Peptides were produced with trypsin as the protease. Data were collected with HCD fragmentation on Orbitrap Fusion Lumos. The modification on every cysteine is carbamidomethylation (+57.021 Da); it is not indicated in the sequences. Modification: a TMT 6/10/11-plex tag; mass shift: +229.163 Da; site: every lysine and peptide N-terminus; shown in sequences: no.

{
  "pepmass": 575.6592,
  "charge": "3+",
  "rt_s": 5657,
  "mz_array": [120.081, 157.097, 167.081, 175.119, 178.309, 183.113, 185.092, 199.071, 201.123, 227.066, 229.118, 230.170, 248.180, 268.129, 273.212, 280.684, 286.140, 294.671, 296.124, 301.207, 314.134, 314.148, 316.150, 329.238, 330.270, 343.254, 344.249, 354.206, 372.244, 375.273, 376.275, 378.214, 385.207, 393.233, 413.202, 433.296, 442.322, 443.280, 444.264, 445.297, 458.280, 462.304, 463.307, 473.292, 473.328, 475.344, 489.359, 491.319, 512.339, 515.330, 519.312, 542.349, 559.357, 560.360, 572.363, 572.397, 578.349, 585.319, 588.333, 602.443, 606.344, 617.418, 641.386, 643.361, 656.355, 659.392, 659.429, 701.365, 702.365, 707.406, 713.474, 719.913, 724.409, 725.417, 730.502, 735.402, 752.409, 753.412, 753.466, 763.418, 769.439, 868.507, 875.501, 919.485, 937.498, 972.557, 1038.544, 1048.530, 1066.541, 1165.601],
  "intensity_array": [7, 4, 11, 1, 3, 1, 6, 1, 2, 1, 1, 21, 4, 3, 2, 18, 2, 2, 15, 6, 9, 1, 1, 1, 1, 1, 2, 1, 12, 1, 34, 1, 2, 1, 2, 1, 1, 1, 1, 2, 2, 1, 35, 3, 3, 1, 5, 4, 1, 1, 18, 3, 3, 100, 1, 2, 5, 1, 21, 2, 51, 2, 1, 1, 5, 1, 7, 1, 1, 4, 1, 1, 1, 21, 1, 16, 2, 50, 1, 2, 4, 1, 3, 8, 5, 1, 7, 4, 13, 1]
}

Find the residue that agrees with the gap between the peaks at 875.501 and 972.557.
The distance between the peaks is 97.056, which fits the residue mass of proline (P), 97.053.

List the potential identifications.
AAFSFPSEVPSK
Confidence in the match: 0.99

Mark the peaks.
560.360 y3, 606.344 b4, 753.412 b5, 463.307 y2, 376.275 y1, 588.333 b4-H2O, 725.417 a5, 230.170 cleaved tag, 280.684 y3^2, 519.312 b3, 735.402 b5-H2O, 296.124 int(PSE-H2O), 1066.541 b8, 372.244 b2, 167.081 int(PS-H2O), 314.134 int(PSE), 919.485 b7-H2O, 120.081 F immonium, 659.429 y4, 1038.544 a8, 301.207 b1, 185.092 int(PS), 937.498 b7, 578.349 a4, 1048.530 b8-H2O, 491.319 a3, 157.097 int(PS-CO), 542.349 y3-H2O, 875.501 y6, 273.212 a1, 344.249 a2, 445.297 y2-H2O, 413.202 int(PSEV), 201.123 int(EV-CO), 972.557 y7, 316.150 int(SEV), 1165.601 b9, 229.118 int(EV)

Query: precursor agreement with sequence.
The deviation from the calculated m/z of 575.6590 is +0.4 ppm.

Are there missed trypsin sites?
No missed sites.